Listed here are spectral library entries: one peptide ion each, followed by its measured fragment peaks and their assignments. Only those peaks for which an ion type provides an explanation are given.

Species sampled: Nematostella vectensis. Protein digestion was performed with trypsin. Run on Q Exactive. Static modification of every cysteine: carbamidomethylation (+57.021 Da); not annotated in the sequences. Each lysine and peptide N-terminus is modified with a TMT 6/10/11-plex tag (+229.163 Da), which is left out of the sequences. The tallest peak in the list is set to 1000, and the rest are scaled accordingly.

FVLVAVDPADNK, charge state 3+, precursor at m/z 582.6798
    120.081	121 F immonium
    141.102	288 int PA-CO
    143.118	116 int VA-CO
    169.096	243 int PA
    171.112	137 int VA
    185.092	97 int DP-CO
    213.087	121 int DP
    230.170	653 tag ion
    284.123	230 int DPA
    286.139	81 int AVD
    376.275	468 y(1)
    377.238	242 b(1)
    378.707	86 y(5)-NH3²⁺
    476.306	445 b(2)
    490.318	555 y(2)
    589.390	896 b(3)
    605.344	553 y(3)
    676.382	419 y(4)
    688.458	887 b(4)
    759.494	663 b(5)
    773.434	1000 y(5)
    858.562	90 b(6)
    888.461	93 y(6)
    973.590	298 b(7)
Confidence: secure

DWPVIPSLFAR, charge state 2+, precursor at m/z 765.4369
    120.080	124 F immonium
    175.118	342 y(1)
    185.091	70 int PS
    197.127	75 int PV
    230.169	725 tag ion
    280.164	64 int IPS-H2O
    298.175	70 int IPS
    345.195	1000 b(1)
    531.274	340 b(2)
    673.365	82 y(6)-NH3
    690.390	283 y(6)
    699.398	73 a(4)
    727.394	348 b(4)
    756.428	60 prec-H2O²⁺
    803.469	95 y(7)
    812.480	77 a(5)
    840.477	335 b(5)
    902.537	94 y(8)
    999.593	880 y(9)
    1185.671	677 y(10)
Confidence: secure